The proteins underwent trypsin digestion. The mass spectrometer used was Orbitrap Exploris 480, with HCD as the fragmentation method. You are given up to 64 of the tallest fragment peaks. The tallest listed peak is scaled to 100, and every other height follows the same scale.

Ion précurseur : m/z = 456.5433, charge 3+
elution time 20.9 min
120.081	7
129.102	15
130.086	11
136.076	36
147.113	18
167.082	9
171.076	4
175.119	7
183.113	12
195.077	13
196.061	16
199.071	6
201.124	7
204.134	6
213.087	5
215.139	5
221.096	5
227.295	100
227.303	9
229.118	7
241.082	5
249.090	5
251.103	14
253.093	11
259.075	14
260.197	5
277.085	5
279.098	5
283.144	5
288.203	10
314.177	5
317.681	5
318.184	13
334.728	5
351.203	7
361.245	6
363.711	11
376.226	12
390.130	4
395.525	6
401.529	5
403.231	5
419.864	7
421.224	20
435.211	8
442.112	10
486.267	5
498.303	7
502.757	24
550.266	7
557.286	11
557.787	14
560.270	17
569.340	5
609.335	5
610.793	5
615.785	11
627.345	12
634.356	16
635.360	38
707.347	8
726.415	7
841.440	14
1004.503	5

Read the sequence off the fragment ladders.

A precursor at m/z 456.5433 with charge 3+ means a neutral mass of 1366.608 Da.

The y series goes from the C-terminus, and its starting value is water plus a proton (19.018):
y1 147.113: +128.095 = K
y2 260.197: +113.084 = L/I
y3 361.245: +101.048 = T
y4 498.303: +137.058 = H
y5 627.345: +129.042 = E
y6 726.415: +99.070 = V
y7 841.440: +115.025 = D
y8 1004.503: +163.063 = Y
Subtracting the last y ion from MH+: 363.11 = a gap that this step does not resolve

These singly charged ions give only part of the sequence: (363.11 Da)YDVEHTLK. Any L could be I.

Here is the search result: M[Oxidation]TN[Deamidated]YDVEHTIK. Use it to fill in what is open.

- M[Oxidation]TN[Deamidated]: calculated 363.110, observed 363.11
Whole peptide: calculated 1366.607 Da, measured 1366.608.

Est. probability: 99%
Explained peaks:
136.076 → imm. Y
502.757 → y8^2
421.224 → y7^2
147.113 → y1
560.270 → y9^2
129.102 → y1-18
841.440 → y7
627.345 → y5
363.711 → y6^2
130.086 → y1-17
435.211 → prec-64^3
498.303 → y4
726.415 → y6
361.245 → y3
249.090 → b2
260.197 → y2
221.096 → a2
609.335 → y5-18
314.177 → y5^2
610.793 → y10^2
1004.503 → y8